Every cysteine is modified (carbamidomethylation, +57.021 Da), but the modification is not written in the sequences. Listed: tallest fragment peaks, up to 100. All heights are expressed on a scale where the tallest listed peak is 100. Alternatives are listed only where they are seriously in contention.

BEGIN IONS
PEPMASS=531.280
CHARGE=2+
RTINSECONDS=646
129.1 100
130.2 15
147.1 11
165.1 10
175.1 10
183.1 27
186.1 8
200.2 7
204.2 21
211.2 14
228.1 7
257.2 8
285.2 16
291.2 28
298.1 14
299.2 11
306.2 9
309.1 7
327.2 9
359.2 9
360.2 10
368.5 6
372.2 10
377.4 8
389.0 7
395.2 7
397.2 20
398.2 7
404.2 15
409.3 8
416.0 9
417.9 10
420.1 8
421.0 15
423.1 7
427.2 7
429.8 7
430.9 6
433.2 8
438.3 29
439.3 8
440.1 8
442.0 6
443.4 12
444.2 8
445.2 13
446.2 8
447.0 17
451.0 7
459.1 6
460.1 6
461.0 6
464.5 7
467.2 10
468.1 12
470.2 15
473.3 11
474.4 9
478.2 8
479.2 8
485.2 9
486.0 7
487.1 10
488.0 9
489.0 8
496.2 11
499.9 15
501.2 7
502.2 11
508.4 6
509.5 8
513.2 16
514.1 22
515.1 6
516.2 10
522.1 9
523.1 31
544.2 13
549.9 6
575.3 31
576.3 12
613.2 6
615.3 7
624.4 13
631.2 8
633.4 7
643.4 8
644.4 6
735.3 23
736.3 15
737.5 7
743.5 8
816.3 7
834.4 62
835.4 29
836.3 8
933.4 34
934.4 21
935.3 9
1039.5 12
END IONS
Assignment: KVVCHFSGK
Certainty: almost certain
Modified residues: only the fixed ones | Formula: C47H76N14O12S | Bond coverage: 8 of 8 | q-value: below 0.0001
Marked peaks:
  129.1 y1-H2O
  834.4 y7
  933.4 y8
  575.3 y5
  523.1 p-NH3 2+
  438.3 y4
  835.4 y7 M+1
  291.2 y3
  735.3 y6
  204.2 y2
  934.4 y8 M+1
  211.2 b2-NH3
  624.4 b5
  576.3 y5 M+1
  147.1 y1
  417.9 y7 2+
  467.2 y8 2+
  522.1 p-H2O 2+
  327.2 b3
  439.3 y4 M+1
  420.1 y4-H2O
  186.1 y2-H2O
  200.2 a2
  309.1 b3-H2O
  228.1 b2
  816.3 y7-H2O

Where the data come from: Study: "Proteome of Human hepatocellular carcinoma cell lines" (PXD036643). The specimen is from Homo sapiens. Sample details: run type: fraction series; strain: HCCLM3; material: cultured cells; health: hepatocellular carcinoma; medium: DMEM with 10% fetal bovine serum; extract: whole-cell lysate tryptic peptides, high-pH reversed-phase fractionated; fraction: 4. The protease used was trypsin. Fragmentation was carried out by HCD, with Q Exactive HF as the instrument. MS2 resolution: low (0.5 m/z tolerance).